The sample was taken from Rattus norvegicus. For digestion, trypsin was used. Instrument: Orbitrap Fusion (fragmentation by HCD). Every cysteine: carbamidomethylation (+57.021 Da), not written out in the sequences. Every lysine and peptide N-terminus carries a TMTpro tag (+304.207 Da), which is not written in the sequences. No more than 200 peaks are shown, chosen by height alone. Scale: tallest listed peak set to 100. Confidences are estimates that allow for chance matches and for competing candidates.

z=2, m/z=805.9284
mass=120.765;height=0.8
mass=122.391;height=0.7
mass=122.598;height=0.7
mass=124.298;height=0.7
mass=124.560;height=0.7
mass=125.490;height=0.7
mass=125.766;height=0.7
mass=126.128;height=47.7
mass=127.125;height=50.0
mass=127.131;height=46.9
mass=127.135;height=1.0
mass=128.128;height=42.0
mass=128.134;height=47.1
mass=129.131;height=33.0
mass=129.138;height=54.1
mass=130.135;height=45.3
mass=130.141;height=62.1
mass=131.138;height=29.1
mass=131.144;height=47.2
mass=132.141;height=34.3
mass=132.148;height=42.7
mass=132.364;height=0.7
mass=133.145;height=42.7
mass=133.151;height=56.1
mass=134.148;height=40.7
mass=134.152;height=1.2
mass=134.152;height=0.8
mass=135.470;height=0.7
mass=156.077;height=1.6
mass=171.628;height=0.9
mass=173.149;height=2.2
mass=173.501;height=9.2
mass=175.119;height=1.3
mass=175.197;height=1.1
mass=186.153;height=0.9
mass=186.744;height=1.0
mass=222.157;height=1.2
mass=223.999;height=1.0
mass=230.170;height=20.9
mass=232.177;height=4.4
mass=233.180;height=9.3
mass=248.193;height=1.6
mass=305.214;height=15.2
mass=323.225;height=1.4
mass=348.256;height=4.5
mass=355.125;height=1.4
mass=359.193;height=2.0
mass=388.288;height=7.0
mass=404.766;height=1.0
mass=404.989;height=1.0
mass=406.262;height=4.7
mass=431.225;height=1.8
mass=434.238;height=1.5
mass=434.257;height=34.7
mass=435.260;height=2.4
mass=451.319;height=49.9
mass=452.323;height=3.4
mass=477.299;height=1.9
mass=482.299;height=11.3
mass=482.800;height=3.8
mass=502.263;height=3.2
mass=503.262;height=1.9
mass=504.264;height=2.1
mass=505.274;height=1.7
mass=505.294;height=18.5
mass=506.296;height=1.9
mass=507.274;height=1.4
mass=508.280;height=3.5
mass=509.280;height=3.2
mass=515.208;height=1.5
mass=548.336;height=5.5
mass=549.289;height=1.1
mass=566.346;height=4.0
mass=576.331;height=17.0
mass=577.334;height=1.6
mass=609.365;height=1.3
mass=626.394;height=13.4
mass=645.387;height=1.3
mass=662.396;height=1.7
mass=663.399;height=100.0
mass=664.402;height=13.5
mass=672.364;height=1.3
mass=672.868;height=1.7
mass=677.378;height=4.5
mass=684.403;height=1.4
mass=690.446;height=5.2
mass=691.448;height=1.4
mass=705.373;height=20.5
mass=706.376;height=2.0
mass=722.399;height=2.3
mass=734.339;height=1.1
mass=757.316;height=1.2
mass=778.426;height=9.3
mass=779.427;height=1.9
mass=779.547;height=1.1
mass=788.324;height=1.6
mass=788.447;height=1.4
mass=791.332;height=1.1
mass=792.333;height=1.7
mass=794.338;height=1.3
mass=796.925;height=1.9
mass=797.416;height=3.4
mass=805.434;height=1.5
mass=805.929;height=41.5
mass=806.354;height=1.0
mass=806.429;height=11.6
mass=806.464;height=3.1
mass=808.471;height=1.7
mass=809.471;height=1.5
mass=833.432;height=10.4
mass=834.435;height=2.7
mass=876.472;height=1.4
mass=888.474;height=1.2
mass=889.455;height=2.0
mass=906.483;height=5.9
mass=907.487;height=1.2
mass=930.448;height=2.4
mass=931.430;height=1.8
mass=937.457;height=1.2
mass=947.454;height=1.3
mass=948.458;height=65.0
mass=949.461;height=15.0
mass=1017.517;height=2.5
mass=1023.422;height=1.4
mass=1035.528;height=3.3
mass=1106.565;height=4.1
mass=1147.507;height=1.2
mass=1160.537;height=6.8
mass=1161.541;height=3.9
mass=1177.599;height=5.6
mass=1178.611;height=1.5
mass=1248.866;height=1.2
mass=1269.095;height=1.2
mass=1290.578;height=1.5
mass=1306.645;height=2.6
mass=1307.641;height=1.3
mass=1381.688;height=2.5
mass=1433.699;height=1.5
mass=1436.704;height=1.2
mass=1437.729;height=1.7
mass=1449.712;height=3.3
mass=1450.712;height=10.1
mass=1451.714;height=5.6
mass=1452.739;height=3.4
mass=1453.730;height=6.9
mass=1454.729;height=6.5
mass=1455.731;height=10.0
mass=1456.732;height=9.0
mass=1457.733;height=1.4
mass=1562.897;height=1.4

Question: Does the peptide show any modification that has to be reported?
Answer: No.

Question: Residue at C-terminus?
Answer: Lysine, written K.

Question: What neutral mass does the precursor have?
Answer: (m/z − 1.00728) × 2 = 1609.842 Da.

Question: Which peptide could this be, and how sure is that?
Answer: EAAEQDPDK
Estimated probability: 0.99
Close rivals: none found

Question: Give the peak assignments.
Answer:
| m/z | ion |
|---|---|
| 126.128 | reporter |
| 127.125 | reporter |
| 127.131 | reporter |
| 127.135 | reporter |
| 128.128 | reporter |
| 128.134 | reporter |
| 129.131 | reporter |
| 129.138 | reporter |
| 130.135 | reporter |
| 130.141 | reporter |
| 131.138 | reporter |
| 131.144 | reporter |
| 132.141 | reporter |
| 132.148 | reporter |
| 133.145 | reporter |
| 133.151 | reporter |
| 134.148 | reporter |
| 134.152 | reporter |
| 134.152 | reporter |
| 305.214 | whole tag |
| 406.262 | a1 |
| 434.257 | b1 |
| 435.260 | b1+i |
| 451.319 | y1 |
| 452.323 | y1+i |
| 477.299 | a2 |
| 505.294 | b2 |
| 506.296 | b2+i |
| 548.336 | a3 |
| 566.346 | y2 |
| 576.331 | b3 |
| 577.334 | b3+i |
| 645.387 | y3-H2O |
| 663.399 | y3 |
| 664.402 | y3+i |
| 677.378 | a4 |
| 705.373 | b4 |
| 706.376 | b4+i |
| 778.426 | y4 |
| 779.427 | y4+i |
| 796.925 | p-H2O^2 |
| 797.416 | p-NH3^2 |
| 805.434 | a5 |
| 805.929 | p^2 |
| 806.429 | p^2+i |
| 833.432 | b5 |
| 834.435 | b5+i |
| 888.474 | y5-H2O |
| 889.455 | y5-NH3 |
| 906.483 | y5 |
| 907.487 | y5+i |
| 930.448 | b6-H2O |
| 931.430 | b6-NH3 |
| 948.458 | b6 |
| 949.461 | b6+i |
| 1017.517 | y6-H2O |
| 1035.528 | y6 |
| 1106.565 | y7 |
| 1160.537 | b8 |
| 1161.541 | b8+i |
| 1177.599 | y8 |
| 1178.611 | y8+i |

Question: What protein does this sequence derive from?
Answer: Crooked neck-like protein 1 (Crnkl1, P63155), residues 672 to 680; it is shared, with other genes numbering 1.